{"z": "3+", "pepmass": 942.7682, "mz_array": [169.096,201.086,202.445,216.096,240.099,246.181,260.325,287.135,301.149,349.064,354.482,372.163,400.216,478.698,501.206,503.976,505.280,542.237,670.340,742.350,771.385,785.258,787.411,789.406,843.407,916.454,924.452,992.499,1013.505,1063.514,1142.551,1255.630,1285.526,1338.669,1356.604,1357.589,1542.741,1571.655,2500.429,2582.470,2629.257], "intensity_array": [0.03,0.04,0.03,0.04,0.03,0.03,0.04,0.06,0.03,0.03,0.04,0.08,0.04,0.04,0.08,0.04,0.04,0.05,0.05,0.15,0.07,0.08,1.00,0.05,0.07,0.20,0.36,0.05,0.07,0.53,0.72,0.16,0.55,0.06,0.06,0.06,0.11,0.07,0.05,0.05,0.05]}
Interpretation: AYHEQLTVAEITNACFEPANQM(+15.99)VKC
Reliability: 90%
Mods: oxidation on M22 | Molecular formula: C121H188N32O40S3 | Explained intensity: 51% | From protein: Tubulin alpha-1C chain (TUBA1C, Q9BQE3) | Location: 281-305 | Specificity: one end was not made by the enzyme
Annotated peaks: b10 = 1142.551, y11 = 1285.526, b8-H2O = 924.452, b11 = 1255.630, b6 = 742.350, b4 = 501.206, b3 = 372.163, b9 = 1013.505, b14^2 = 771.385, b7 = 843.407, y14 = 1571.655, b12-H2O = 1338.669, int(TNA) = 287.135, b12-NH3^2 = 670.340, int(TN) = 216.096, int(AE) = 201.086, int(ITNA) = 400.216, int(PA) = 169.096, y4-NH3^2 = 240.099

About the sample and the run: In terms of species, the sample is from Homo sapiens. Sample conditions: strain: HCT116; material: cells; treatment: doxorubicin and biotin; dose: doxorubicin 1 µM; biotin 50 µM; time: 24 h; medium: McCoy's 5A with dialyzed FBS; extract: streptavidin enrichment of biotinylated proteins. Peptides were generated by digestion with trypsin. Data acquired on Q Exactive. Where isotope peaks gave a fragment's charge, it was converted to its singly charged m/z.